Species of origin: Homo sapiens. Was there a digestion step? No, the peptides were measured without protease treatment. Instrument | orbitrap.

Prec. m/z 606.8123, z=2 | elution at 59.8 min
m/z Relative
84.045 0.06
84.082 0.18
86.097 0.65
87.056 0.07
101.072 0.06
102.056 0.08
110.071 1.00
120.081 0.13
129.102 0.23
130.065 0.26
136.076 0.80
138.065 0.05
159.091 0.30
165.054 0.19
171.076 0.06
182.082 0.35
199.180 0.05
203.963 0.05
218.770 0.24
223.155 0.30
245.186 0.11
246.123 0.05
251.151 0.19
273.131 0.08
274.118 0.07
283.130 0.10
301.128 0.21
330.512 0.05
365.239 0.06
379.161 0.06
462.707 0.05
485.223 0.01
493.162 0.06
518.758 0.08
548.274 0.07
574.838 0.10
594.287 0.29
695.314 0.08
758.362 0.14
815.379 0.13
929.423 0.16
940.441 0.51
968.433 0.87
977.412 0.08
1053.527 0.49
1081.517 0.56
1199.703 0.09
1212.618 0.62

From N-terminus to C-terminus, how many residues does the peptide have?
It has 9 residues.

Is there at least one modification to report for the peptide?
No.

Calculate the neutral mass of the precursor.
Evaluating 2 × (m/z − 1.00728) gives 1211.610 Da.

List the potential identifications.
HYKHESWLL, 0.95

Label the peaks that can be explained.
245.186 -> y2 | 301.128 -> b2 | 968.433 -> b7 | 1081.517 -> b8 | 548.274 -> b4-H2O | 273.131 -> a2 | 940.441 -> a7 | 1053.527 -> a8 | 1212.618 -> precursor | 246.123 -> internal SW-CO | 274.118 -> internal SW | 84.045 -> immonium E-H2O | 84.082 -> immonium K-NH3 | 86.097 -> immonium L/I | 102.056 -> immonium E | 110.071 -> immonium H | 136.076 -> immonium Y | 159.091 -> immonium W

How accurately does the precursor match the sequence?
The error is +1.1 ppm, given a calculated m/z of 606.8116.

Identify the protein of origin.
Deoxycytidine kinase (DCK, P27707), residues 209 to 217.

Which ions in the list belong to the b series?
b2, b7 and b8.

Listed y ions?
y2.